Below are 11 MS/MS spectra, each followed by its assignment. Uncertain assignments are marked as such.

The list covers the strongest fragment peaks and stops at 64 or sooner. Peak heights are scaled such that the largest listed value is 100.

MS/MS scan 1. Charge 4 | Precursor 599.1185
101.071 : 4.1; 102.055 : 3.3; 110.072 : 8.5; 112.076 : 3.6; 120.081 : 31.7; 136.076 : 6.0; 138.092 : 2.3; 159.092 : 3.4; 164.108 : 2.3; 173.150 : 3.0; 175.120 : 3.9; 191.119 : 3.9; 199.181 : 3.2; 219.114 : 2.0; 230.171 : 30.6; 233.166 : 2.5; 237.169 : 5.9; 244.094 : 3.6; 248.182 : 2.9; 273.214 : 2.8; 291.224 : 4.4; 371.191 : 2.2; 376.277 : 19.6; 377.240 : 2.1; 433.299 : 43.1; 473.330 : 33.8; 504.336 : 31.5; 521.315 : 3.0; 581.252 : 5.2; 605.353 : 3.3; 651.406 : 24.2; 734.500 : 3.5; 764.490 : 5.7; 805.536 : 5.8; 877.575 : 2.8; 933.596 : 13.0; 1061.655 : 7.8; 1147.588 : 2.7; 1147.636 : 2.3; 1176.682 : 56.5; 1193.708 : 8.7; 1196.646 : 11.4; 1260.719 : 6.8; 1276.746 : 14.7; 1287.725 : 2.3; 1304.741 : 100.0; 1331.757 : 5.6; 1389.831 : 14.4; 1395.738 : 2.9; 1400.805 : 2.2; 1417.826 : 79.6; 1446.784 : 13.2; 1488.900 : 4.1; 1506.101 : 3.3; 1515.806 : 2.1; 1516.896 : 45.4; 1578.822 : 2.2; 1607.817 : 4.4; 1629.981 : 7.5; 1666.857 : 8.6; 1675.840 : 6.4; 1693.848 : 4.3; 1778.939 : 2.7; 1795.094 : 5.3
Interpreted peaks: y1 +K(tmt) (376.277), y2 +G (433.299), y3 +A (504.336), y4 +F (651.406), y5 +I (764.490), y6 +L (877.575), b1 +(tmt)-F (377.240), b2 +K(tmt) (734.500), b3 +A (805.536), b4 +Q (933.596), b5 +Q (1061.655), b6 +D (1176.682), b7 +Q (1304.741), b8 +L (1417.826), b9 +V (1516.896), b10 +L (1629.981), b7-NH3 (1287.725), b8-NH3 (1400.805), a7 (1276.746), a8 (1389.831), a9 (1488.900), internal-FA-CO (191.119), internal-FA (219.114), internal-QD (244.094), immonium Q (101.071), immonium F (120.081), whole tag (230.171)
First choice: (tmt)-FK(tmt)AQQDQLVLIFAGK(tmt), high, 99%
Calculated mass: 2392.4451 Da; Precursor error: -0.1 ppm; From protein: Ubiquilin-4 (UBQLN4, Q9NRR5); Residues whose order the peaks leave open: none

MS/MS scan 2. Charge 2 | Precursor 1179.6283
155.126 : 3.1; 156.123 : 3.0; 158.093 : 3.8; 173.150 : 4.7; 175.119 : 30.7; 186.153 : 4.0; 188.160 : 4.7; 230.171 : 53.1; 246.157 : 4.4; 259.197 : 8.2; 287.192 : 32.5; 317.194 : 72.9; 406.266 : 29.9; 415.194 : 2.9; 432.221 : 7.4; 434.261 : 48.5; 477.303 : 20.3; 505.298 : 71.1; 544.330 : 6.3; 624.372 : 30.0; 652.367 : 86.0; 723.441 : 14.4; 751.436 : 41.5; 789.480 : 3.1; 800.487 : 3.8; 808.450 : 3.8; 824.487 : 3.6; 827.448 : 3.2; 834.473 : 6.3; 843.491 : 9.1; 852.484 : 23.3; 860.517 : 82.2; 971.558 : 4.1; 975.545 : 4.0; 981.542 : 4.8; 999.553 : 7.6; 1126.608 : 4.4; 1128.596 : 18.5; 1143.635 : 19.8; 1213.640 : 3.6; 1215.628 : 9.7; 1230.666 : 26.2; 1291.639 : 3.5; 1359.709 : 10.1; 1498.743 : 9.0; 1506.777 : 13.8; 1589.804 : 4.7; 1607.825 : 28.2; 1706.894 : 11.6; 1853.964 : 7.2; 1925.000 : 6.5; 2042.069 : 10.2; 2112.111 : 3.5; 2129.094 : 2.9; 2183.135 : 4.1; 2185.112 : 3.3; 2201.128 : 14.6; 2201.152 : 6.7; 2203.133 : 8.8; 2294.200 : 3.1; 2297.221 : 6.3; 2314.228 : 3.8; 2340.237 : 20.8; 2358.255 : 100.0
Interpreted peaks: y1 +R (175.119), y2 +A (246.157), y3 +A (317.194), y4 +D (432.221), y5 +K(tmt) (789.480), y6 +A (860.517), y7 +D (975.545), y9 +PA (1143.635), y10 +S (1230.666), y11 +E (1359.709), y12 +F (1506.777), y13 +T (1607.825), y14 +V (1706.894), y15 +F (1853.964), y16 +A (1925.000), b1 +(tmt)-G (287.192), b2 +F (434.261), b3 +A (505.298), b4 +F (652.367), b5 +V (751.436), b6 +T (852.484), b7 +F (999.553), b8 +E (1128.596), b9 +S (1215.628), b12 +PAD (1498.743), b15 +AK(tmt)D (2042.069), y1-NH3 (158.093), y4-NH3 (415.194), y6-NH3 (843.491), y9-NH3 (1126.608), y10-NH3 (1213.640), y13-H2O (1589.804), b6-H2O (834.473), b7-H2O (981.542), a1 (259.197), a2 (406.266), a3 (477.303), a4 (624.372), a5 (723.441), a6 (824.487), a7 (971.558), precursor (2358.255), internal-DAK(tmt) (544.330), internal-PADAK(tmt)D (827.448), whole tag (230.171)
First choice: (tmt)-GFAFVTFESPADAK(tmt)DAAR, high, 99%
Calculated mass: 2357.2421 Da; Precursor error: -0.0 ppm; Residues whose order the peaks leave open: P10-A11

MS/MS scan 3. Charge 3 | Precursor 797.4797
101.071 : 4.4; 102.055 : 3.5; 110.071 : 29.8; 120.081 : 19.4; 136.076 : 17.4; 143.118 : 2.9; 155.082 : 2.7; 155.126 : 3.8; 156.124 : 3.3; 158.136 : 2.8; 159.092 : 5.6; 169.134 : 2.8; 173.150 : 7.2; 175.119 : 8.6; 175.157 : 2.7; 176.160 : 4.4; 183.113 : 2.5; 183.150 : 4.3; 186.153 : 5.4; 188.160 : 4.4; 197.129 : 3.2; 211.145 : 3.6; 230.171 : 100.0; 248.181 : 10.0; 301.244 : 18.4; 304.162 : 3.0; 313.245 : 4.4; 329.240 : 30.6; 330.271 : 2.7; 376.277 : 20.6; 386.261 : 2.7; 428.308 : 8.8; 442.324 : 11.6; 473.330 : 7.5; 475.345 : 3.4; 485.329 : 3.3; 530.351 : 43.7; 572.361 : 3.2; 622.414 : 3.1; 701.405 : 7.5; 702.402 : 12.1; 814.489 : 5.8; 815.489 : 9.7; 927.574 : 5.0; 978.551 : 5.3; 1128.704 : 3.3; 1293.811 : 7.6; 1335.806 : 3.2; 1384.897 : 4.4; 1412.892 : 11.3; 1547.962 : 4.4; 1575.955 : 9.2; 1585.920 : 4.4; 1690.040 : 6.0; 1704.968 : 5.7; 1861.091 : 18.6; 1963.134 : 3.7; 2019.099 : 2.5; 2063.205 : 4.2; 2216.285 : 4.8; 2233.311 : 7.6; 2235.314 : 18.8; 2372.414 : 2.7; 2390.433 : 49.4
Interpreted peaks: y1 +K(tmt) (376.277), y2 +P (473.330), y3 +G (530.351), y5 +GD (702.402), y6 +L (815.489), y7 +Y (978.551), y8 +K(tmt) (1335.806), y11 +LIQ (1690.040), y14 +GSE (1963.134), b1 +(tmt)-V (329.240), b2 +V (428.308), b3 +G (485.329), b4 +S (572.361), b5 +E (701.405), b6 +L (814.489), b7 +I (927.574), b9 +QK(tmt) (1412.892), b10 +Y (1575.955), b13 +LGD (1861.091), a1 (301.244), a9 (1384.897), a10 (1547.962), precursor (2390.433), immonium Q (101.071), immonium E (102.055), immonium Y (136.076), whole tag (230.171)
First choice: (tmt)-VVGSELIQK(tmt)YLGDGPK(tmt), high, 99%
Calculated mass: 2389.4189 Da; Precursor error: -0.7 ppm; From protein: 26S proteasome regulatory subunit 4 (PSMC1, P62191); Residues whose order the peaks leave open: G12-D13

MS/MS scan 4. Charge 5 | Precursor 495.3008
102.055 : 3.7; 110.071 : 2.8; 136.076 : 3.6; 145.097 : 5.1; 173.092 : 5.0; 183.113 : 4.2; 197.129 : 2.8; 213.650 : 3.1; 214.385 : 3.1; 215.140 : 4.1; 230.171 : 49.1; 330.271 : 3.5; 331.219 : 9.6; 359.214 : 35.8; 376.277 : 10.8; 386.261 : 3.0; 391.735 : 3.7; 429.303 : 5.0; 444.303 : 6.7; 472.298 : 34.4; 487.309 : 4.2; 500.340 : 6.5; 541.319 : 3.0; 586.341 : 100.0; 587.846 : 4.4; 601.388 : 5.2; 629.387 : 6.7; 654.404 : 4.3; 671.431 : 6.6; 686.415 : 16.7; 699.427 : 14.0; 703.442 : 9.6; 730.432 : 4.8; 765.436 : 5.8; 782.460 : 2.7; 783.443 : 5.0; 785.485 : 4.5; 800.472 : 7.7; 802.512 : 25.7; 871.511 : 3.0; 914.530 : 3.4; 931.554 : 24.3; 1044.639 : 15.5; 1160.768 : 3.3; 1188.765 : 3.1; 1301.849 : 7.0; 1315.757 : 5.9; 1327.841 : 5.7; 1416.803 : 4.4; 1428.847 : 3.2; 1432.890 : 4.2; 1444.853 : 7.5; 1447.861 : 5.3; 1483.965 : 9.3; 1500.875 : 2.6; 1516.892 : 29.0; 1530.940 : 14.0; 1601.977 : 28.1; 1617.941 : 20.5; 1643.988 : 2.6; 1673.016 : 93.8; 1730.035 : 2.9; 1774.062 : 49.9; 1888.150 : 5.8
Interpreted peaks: y1 +K(tmt) (376.277), y5 (703.442), y6 +V (802.512), y7 +E (931.554), y8 +I (1044.639), y10 +K(tmt)E (1530.940), y11 +A (1601.977), y12 +A (1673.016), y13 +T (1774.062), b1 +(tmt)-E (359.214), b2 +L (472.298), b3 +N (586.341), b4 +I (699.427), b5 +T (800.472), b6 +A (871.511), b9 +AK(tmt)E (1428.847), y5-NH3 (686.415), y6-NH3 (785.485), y7-NH3 (914.530), b5-H2O (782.460), b5-NH3 (783.443), a1 (331.219), a2 (444.303), a4 (671.431), internal-TA-CO (145.097), internal-TA (173.092), internal-IT-H2O (197.129), internal-IT (215.140), internal-AK(tmt) (429.303), internal-K(tmt)E (487.309), internal-AAK(tmt) (500.340), internal-TAAK(tmt) (601.388), internal-AAK(tmt)E (629.387), immonium E (102.055), whole tag (230.171)
First choice: (tmt)-ELNITAAK(tmt)EIEVGGGRK(tmt), high, 99%
Calculated mass: 2471.4680 Da; Precursor error: -0.2 ppm; From protein: Small ribosomal subunit protein eS7 (RPS7, P62081); Residues whose order the peaks leave open: K8-E9, G13-R16

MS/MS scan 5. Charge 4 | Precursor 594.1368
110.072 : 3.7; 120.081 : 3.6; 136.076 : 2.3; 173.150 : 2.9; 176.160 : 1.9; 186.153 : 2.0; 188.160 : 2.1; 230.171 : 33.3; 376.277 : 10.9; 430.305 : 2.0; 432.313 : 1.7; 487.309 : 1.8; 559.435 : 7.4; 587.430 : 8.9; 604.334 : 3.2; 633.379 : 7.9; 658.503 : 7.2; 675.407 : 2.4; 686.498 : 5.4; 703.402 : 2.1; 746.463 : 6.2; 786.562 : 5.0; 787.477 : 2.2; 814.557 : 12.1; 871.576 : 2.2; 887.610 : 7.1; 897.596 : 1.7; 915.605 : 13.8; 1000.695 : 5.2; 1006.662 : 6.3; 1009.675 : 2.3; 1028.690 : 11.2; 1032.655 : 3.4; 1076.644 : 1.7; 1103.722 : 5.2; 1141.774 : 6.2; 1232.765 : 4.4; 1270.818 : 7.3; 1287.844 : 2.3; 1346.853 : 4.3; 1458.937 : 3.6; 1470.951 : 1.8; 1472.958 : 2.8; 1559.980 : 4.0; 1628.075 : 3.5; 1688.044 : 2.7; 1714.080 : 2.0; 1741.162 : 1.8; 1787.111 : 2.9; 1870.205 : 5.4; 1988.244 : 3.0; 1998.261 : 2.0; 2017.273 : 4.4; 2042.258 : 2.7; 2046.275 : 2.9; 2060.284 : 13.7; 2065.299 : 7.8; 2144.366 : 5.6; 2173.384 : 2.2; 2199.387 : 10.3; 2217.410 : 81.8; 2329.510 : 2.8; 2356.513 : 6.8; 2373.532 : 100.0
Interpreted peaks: y1 +K(tmt) (376.277), y3 +EQ (633.379), y4 +L (746.463), y5 +K(tmt) (1103.722), y6 +E (1232.765), y8 +IL (1458.937), y9 +T (1559.980), y10 +Q (1688.044), y11 +V (1787.111), b1 +(tmt)-K(tmt) (587.430), b2 +V (686.498), b3 +Q (814.557), b4 +T (915.605), b5 +I (1028.690), b6 +L (1141.774), b7 +E (1270.818), b8 +K(tmt) (1628.075), b9 +L (1741.162), b10 +E (1870.205), b11 +Q (1998.261), y2-NH3 (487.309), b4-H2O (897.596), a1 (559.435), a2 (658.503), a3 (786.562), a4 (887.610), a5 (1000.695), precursor (2373.532), whole tag (230.171)
First choice: (tmt)-K(tmt)VQTILEK(tmt)LEQK(tmt), high, 99%
Calculated mass: 2372.5178 Da; Precursor error: +0.1 ppm; From protein: BAG family molecular chaperone regulator 3 (BAG3, O95817); Residues whose order the peaks leave open: none

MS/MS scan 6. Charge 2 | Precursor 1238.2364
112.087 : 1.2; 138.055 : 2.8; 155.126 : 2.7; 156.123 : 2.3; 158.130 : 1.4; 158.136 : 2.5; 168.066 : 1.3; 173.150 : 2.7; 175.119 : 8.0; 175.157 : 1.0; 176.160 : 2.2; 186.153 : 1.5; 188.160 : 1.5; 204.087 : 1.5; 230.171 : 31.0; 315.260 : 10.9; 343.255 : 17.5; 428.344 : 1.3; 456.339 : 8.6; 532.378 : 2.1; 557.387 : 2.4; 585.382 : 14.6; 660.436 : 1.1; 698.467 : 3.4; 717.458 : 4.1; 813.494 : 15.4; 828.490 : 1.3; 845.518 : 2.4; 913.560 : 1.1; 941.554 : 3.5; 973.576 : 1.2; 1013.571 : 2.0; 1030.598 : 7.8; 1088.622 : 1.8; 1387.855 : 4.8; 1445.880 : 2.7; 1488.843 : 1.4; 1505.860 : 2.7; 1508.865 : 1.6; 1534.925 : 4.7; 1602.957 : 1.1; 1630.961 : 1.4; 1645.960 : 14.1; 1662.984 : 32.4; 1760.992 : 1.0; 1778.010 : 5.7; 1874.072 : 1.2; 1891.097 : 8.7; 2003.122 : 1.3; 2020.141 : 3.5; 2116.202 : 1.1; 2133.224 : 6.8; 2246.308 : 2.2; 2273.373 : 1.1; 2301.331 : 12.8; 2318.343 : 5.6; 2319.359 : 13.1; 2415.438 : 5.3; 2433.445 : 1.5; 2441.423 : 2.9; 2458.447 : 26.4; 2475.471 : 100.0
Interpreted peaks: y1 +R (175.119), y2 +K(tmt) (532.378), y3 +Q (660.436), y4 +G (717.458), y5 +Q (845.518), y6 +Q (973.576), y7 +G (1030.598), y8 +K(tmt) (1387.855), y9 +F (1534.925), y10 +Q (1662.984), y11 +D (1778.010), y12 +L (1891.097), y13 +E (2020.141), y14 +L (2133.224), b1 +(tmt)-I (343.255), b2 +L (456.339), b3 +E (585.382), b4 +L (698.467), b5 +D (813.494), b6 +Q (941.554), b7 +F (1088.622), b8 +K(tmt) (1445.880), b10 +GQ (1630.961), y5-NH3 (828.490), y7-NH3 (1013.571), y10-NH3 (1645.960), y11-NH3 (1760.992), y12-NH3 (1874.072), y13-NH3 (2003.122), y14-NH3 (2116.202), a1 (315.260), a2 (428.344), a3 (557.387), a6 (913.560), a10 (1602.957), precursor (2475.471), immonium R-NH3 (112.087), whole tag (230.171)
First choice: (tmt)-ILELDQFK(tmt)GQQGQK(tmt)R, high, 99%
Calculated mass: 2474.4578 Da; Precursor error: +0.2 ppm; From protein: X-ray repair cross-complementing protein 6 (XRCC6, P12956); Residues whose order the peaks leave open: none

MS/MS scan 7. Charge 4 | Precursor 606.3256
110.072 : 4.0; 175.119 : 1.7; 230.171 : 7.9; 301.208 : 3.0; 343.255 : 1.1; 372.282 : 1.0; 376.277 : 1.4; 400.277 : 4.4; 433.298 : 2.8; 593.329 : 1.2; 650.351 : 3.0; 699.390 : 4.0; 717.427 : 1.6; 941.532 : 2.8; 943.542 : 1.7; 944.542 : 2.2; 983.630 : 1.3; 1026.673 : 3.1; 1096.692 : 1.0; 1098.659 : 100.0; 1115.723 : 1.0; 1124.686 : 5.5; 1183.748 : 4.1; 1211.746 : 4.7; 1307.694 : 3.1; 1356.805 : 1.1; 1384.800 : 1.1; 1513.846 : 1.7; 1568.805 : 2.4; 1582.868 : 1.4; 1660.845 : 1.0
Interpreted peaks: y1 +K(tmt) (376.277), y2 +G (433.298), y3 +C(cam) (593.329), y4 +G (650.351), b1 +(tmt)-I (343.255), b6 (1124.686), b8 +PY (1384.800), b9 +E (1513.846), a6 (1096.692), a8 (1356.805), immonium H (110.072), whole tag (230.171)
First choice: (tmt)-IHTGEK(tmt)PYEC(cam)VGC(cam)GK(tmt), fairly high, 90%
Calculated mass: 2421.2753 Da; Precursor error: -0.8 ppm; From protein: Zinc finger protein 501 (ZNF501, Q96CX3); Residues whose order the peaks leave open: H2-K6, P7-Y8, C10-V11

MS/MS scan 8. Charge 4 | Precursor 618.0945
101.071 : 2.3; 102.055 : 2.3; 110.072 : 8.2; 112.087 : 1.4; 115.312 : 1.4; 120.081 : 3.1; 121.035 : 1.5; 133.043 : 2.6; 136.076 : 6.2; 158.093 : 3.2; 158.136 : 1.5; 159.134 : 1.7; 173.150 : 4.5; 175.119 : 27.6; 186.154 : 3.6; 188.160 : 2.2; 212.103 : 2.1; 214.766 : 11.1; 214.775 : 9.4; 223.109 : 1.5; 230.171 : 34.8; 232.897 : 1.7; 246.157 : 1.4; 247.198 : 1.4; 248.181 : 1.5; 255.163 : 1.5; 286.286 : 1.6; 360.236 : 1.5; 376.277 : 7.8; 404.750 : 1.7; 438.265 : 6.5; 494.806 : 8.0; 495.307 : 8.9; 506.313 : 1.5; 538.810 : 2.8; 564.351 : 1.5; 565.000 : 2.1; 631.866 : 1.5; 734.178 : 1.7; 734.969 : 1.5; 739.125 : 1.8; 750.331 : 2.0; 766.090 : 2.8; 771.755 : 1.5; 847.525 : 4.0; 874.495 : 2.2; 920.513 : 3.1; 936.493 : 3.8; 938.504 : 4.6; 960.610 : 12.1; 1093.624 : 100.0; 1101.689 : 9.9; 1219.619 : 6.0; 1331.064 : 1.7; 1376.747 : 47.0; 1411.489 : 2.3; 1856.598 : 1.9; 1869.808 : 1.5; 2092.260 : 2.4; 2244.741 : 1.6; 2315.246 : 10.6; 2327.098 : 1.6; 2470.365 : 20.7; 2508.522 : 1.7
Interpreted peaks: y1 +R (175.119), y7 (1093.624), b3²⁺ +(tmt)-C(cam)K(tmt)Q (438.265), b4²⁺ +L (494.806), b5 +I (1101.689), b7 +C(cam)D (1376.747), y1-NH3 (158.093), a3 (847.525), immonium Q (101.071), immonium R-NH3 (112.087), immonium C(cam) (133.043), immonium Y (136.076), whole tag (230.171), b4²⁺ M+1 (495.307)
First choice: (tmt)-C(cam)K(tmt)QLIC(cam)DPSYVK(tmt)DR, medium, 80%

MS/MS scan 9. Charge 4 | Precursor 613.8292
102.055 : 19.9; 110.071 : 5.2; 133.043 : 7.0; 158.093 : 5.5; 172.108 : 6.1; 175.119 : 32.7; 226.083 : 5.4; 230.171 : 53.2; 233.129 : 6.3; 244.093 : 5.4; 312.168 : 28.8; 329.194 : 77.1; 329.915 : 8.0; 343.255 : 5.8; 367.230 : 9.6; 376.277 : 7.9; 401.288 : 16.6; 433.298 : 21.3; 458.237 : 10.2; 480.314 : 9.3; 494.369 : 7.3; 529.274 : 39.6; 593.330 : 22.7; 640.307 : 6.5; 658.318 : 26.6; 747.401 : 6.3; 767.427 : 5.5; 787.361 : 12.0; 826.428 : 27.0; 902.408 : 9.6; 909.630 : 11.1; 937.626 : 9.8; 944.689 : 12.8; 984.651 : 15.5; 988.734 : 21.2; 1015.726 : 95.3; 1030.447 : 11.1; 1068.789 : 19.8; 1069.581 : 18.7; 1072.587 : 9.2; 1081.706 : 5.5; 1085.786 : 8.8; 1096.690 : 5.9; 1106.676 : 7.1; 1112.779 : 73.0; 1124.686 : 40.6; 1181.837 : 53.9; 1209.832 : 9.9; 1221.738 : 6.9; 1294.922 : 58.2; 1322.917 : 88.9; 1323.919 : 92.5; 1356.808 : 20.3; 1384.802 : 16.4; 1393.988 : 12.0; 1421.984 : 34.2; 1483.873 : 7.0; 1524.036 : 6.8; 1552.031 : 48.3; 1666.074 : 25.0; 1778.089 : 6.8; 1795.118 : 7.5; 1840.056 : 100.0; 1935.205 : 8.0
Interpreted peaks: y1 +K(tmt) (376.277), y2 +G (433.298), y3 +C(cam) (593.330), b1 +(tmt)-I (343.255), b2 +H (480.314), b5 +TGE (767.427), b6 +K(tmt) (1124.686), b7 +P (1221.738), b8 +Y (1384.802), b9 +V (1483.873), b6-H2O (1106.676), a6 (1096.690), a8 (1356.808), immonium E (102.055), immonium H (110.071), immonium C(cam) (133.043), whole tag (230.171)
First choice: (tmt)-IHTGEK(tmt)PYVC(cam)SEC(cam)GK(tmt), medium, 80%; (tmt)-IHTGEK(tmt)PYVC(cam)TDC(cam)GK(tmt), very low, 10%

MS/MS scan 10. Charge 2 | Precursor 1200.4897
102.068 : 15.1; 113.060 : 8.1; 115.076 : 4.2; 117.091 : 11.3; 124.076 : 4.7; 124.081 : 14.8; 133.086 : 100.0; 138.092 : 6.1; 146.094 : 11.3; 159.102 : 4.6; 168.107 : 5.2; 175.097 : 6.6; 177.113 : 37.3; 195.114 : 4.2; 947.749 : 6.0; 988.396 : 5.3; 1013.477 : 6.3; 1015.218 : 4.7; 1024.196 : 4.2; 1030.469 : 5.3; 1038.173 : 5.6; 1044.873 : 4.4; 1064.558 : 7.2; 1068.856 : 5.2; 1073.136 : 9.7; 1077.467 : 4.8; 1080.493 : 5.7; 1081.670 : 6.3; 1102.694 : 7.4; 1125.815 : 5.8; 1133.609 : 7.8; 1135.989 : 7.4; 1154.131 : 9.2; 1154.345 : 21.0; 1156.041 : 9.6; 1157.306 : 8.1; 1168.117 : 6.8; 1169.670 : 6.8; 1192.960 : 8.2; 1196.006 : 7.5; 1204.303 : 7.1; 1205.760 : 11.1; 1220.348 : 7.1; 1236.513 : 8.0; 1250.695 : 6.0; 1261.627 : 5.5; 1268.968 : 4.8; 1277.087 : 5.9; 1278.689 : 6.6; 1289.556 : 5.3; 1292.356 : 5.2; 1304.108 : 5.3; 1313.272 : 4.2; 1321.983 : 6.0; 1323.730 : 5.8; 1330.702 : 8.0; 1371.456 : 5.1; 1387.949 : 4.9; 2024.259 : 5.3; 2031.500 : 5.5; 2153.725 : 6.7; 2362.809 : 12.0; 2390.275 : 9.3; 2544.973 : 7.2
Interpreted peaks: y10 (1236.513)
First choice: (tmt)-DSSEEEEEEEEGLEMDER, low, 60%

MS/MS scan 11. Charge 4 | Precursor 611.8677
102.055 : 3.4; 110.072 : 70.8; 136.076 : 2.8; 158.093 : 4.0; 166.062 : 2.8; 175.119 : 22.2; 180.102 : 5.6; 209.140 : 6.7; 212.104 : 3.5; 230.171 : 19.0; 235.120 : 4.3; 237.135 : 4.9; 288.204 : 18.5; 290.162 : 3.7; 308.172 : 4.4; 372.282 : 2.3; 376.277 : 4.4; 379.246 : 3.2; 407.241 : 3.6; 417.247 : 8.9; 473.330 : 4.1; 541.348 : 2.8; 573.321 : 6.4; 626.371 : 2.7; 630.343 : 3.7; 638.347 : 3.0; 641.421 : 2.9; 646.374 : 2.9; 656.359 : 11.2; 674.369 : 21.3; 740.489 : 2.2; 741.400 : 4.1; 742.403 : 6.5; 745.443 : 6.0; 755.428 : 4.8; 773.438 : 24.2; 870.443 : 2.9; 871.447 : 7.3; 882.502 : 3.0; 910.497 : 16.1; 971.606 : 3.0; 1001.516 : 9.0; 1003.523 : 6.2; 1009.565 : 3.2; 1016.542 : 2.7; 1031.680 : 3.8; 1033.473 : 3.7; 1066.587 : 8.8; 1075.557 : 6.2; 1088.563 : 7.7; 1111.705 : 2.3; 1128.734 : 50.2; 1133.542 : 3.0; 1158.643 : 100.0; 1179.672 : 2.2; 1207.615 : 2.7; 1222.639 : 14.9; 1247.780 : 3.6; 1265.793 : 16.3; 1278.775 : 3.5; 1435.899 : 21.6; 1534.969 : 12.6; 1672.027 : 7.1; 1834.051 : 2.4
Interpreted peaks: y1 +R (175.119), y7 (1031.680), y8 +P (1128.734), y9 +H (1265.793), y11 +GI (1435.899), y12 +V (1534.969), y13 +H (1672.027), b4 (573.321), b5 +T (674.369), b6 +V (773.438), b7 +H (910.497), b8 +V (1009.565), b9 +G (1066.587), b10 +I (1179.672), y1-NH3 (158.093), y8-NH3 (1111.705), y9-H2O (1247.780), b5-H2O (656.359), b6-H2O (755.428), b13-NH3²⁺ (742.403), a5 (646.374), a6 (745.443), a7 (882.502), internal-VH-CO (209.140), internal-HP (235.120), internal-VH (237.135), internal-GIH (308.172), internal-HVGI (407.241), internal-PSK(tmt)V (641.421), internal-PSK(tmt)VV (740.489), immonium H (110.072), whole tag (230.171)
First choice: (tmt)-ANGTTVHVGIHPSK(tmt)VVITR, high, 99%
Calculated mass: 2443.4429 Da; Precursor error: -0.5 ppm; Residues whose order the peaks leave open: A1-T4, S13-T18

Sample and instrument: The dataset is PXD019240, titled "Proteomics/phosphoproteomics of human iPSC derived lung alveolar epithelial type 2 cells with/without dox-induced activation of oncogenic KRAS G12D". Species of origin: Homo sapiens. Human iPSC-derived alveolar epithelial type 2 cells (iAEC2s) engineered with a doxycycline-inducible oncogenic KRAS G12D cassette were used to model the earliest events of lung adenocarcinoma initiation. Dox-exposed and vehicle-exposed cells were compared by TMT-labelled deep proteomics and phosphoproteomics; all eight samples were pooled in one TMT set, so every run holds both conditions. The digest was prepared with trypsin. Measured on Q Exactive HF-X. The software merged each recognised isotope cluster into one peak at charge 1.